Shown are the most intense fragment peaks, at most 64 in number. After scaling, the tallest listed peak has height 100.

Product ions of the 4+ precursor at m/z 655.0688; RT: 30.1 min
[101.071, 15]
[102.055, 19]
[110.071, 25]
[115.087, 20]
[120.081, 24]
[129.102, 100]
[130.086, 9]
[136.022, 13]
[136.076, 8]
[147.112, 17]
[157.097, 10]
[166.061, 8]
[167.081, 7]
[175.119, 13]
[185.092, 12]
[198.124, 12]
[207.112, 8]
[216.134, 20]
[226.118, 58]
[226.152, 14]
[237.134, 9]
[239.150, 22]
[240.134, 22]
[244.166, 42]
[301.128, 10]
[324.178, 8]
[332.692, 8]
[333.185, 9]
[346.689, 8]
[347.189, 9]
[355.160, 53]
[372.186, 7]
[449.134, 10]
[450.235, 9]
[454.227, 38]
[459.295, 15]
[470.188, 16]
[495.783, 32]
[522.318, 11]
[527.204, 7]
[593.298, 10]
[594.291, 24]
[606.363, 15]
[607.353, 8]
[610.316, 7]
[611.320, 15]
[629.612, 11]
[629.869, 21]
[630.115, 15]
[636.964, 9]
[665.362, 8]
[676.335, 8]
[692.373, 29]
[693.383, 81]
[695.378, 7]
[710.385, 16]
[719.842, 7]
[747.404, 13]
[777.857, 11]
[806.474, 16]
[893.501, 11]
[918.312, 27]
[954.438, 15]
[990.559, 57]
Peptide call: QKPQEVPQEN(deam)GM(ox)EDPSISFSKPK
How sure: 85%
Alternative assignments: QKPQEVPQ(deam)ENGM(ox)EDPSISFSKPK 5%
The doubt is over which residue is modified.
PTMs: deamidation on N10 and oxidation on M12; Calculated mass: 2616.2377 Da; Error: +3.2 ppm; Share of listed intensity explained: 75%; From protein: Nucleolar protein 56 (NOP56, O00567); Residues: 485-507; Species: Homo sapiens; Observed mass: 2616.246 Da
Interpreted peaks (top candidate): {"147.112": "y1", "244.166": "y2", "459.295": "y4", "606.363": "y5", "693.383": "y6", "806.474": "y7", "893.501": "y8", "990.559": "y9", "495.783": "y9 2+", "719.842": "y13 2+", "954.438": "y17 2+", "611.320": "b5", "710.385": "b6", "129.102": "y1-H2O", "130.086": "y1-NH3", "226.152": "y2-H2O", "239.150": "b2-H2O", "240.134": "b2-NH3", "120.081": "b2-H2O 2+", "593.298": "b5-H2O", "594.291": "b5-NH3", "692.373": "b6-H2O", "346.689": "b6-H2O 2+", "347.189": "b6-NH3 2+", "101.071": "a1", "157.097": "int. PS-CO", "167.081": "int. PS-H2O", "185.092": "int. PS", "198.124": "int. PQ-CO", "216.134": "int. SK", "226.118": "int. PQ", "355.160": "int. PQE", "449.134": "int. EN(deam)GM(ox)", "450.235": "int. SFSK", "454.227": "int. PQEV", "470.188": "int. PQEN(deam)", "527.204": "int. PQEN(deam)G", "102.055": "immonium E"}

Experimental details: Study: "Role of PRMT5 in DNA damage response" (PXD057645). The specimen is from Homo sapiens. Peptides were produced with trypsin as the protease. The peptide ions were fragmented by HCD; the mass spectrometer was Orbitrap Exploris 240.